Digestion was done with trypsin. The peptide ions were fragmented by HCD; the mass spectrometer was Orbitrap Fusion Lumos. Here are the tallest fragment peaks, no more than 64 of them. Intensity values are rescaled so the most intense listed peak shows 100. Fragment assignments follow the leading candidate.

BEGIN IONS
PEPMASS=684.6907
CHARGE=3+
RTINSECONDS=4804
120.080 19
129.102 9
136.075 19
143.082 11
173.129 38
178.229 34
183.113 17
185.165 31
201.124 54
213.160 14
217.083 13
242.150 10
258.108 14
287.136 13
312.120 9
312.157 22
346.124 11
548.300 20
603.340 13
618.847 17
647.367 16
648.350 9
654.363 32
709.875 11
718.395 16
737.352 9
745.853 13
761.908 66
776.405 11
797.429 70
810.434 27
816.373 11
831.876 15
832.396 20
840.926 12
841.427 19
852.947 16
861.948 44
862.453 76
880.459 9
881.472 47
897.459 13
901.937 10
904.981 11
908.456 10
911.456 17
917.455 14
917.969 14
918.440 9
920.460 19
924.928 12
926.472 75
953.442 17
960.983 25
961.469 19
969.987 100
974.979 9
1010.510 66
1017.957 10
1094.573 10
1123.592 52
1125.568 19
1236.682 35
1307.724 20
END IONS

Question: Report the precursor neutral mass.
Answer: The neutral mass is 2051.050 Da, from (m/z − 1.00728) × 3.

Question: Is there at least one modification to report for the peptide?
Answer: No, none.

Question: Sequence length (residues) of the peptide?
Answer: Peptide length = 18 residues.

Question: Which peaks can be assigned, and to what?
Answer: 548.300 = y4, 647.367 = y5 +V, 810.434 = y6 +Y, 881.472 = y7 +A, 1010.510 = y8 +E, 1123.592 = y9 +I, 1236.682 = y10 +L, 618.847 = y10++, 1307.724 = y11 +A, 654.363 = y11++, 718.395 = y12++ +Q, 761.908 = y13++ +S, 797.429 = y14++ +A, 861.948 = y15++ +E, 926.472 = y16++ +E, 969.987 = y17++ +S, 201.124 = b2 +LS, 816.373 = b8, 129.102 = y1-H2O, 709.875 = y12-NH3++, 852.947 = y15-H2O++, 917.969 = y16-NH3++, 960.983 = y17-H2O++, 961.469 = y17-NH3++, 183.113 = b2-H2O, 312.157 = b3-H2O, 911.456 = b9-H2O, 173.129 = a2, 217.083 = internal SE, 287.136 = internal ASQ, 346.124 = internal SEE, 136.075 = immonium Y, 862.453 = y15++ isotope

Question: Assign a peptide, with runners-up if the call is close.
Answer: LSEEASQALIEAYVNMRK (confident)

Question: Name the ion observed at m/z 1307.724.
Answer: The peak at m/z 1307.724 is y11: the last 11 residues (ALIEAYVNMRK), charge 1+.

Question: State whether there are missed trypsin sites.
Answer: Cleavage did not occur after R17; the total is 1.